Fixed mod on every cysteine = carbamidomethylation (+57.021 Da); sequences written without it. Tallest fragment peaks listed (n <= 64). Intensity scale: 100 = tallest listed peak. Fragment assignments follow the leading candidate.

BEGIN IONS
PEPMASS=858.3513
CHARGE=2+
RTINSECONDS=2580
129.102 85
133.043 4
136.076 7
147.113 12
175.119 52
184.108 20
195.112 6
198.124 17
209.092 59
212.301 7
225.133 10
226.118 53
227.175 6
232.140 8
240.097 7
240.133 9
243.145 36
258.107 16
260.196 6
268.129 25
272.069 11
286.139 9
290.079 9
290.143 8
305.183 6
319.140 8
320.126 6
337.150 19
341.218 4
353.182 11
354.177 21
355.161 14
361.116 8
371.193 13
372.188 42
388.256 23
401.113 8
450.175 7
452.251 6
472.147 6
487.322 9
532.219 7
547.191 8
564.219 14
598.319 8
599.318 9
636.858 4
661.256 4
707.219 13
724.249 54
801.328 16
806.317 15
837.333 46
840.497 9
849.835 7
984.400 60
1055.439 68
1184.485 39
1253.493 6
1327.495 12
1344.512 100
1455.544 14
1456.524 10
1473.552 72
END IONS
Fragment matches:
mz,ion
133.043,immonium C(cam)
175.119,y1
225.133,b2-H2O
226.118,b2-NH3
243.145,b2
272.069,int EC-H2O
290.079,int EC
290.143,y2
354.177,b3-H2O
355.161,b3-NH3
361.116,int CEA
372.188,b3
450.175,y3
532.219,b4
547.191,y4-NH3
564.219,y4
661.256,b5
707.219,y5-NH3
724.249,y5
801.328,y12 2+
837.333,y6
849.835,parent-NH3 2+
984.400,y7
1055.439,y8
1184.485,y9
1327.495,y10-NH3
1344.512,y10
1455.544,y11-H2O
1456.524,y11-NH3
1473.552,y11
Rank 1: NKECEAFICNCDR
Chance of being right: 0.99
Lower-ranked matches: nothing close
Molecular formula: C67H106N22O25S3; Explained intensity: 64%; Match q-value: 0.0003; Order taken from the database: none

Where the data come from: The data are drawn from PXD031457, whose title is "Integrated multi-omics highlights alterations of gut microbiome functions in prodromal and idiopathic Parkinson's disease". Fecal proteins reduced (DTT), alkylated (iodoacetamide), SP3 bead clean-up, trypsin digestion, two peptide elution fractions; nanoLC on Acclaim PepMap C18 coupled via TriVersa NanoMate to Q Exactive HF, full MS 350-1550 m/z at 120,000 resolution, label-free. Sample conditions: organism: human gut metagenome; material: feces. Digestion: trypsin. The peptides were measured on Q Exactive HF.